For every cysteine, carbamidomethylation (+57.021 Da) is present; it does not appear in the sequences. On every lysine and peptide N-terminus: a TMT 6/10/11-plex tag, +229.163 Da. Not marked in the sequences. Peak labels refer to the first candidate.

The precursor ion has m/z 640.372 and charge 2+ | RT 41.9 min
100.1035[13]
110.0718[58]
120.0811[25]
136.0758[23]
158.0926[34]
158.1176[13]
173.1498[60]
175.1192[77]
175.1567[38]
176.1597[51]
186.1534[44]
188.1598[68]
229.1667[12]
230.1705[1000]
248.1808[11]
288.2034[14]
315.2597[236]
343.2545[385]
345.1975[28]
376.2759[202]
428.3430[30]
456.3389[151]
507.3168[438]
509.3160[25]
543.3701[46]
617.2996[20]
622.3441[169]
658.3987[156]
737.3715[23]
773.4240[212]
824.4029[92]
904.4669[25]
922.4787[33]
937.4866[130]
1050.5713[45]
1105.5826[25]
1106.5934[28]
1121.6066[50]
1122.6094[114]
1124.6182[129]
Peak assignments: 376.2759: y1, 507.3168: y2, 622.3441: y3, 737.3715: y4, 824.4029: y5, 937.4866: y6, 343.2545: b1, 456.3389: b2, 543.3701: b3, 658.3987: b4, 773.4240: b5, 904.4669: b6, 315.2597: a1, 428.3430: a2, 230.1705: whole tag
Peptide candidates:
#1 LLSDDMK: 0.99
Chemical formula: C50[13C]8H100N10[15N]2O17S
Monoisotopic mass: 1278.7259 Da
Share of listed intensity explained: 76%
Cleavages seen: 6 of 6
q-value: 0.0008
Protein: Long-chain-fatty-acid--CoA ligase 6 (Acsl6, Q91WC3)
Location: 350-356
Precursor neutral mass: 1278.729 Da

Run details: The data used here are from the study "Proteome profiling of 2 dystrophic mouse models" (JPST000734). This sample is of Mus musculus origin. Conditions of this sample: strain: C57BL/6 background; material: tibialis anterior muscle; health: mixed: healthy and Duchenne muscular dystrophy models; time: 80 weeks of age; multiplexed genotypes: wild type, mdx, mdx52 (3 mice each); fraction: IEF fraction 30. Enzyme used for proteolysis: trypsin. Fragmentation by HCD; spectra measured on Q Exactive.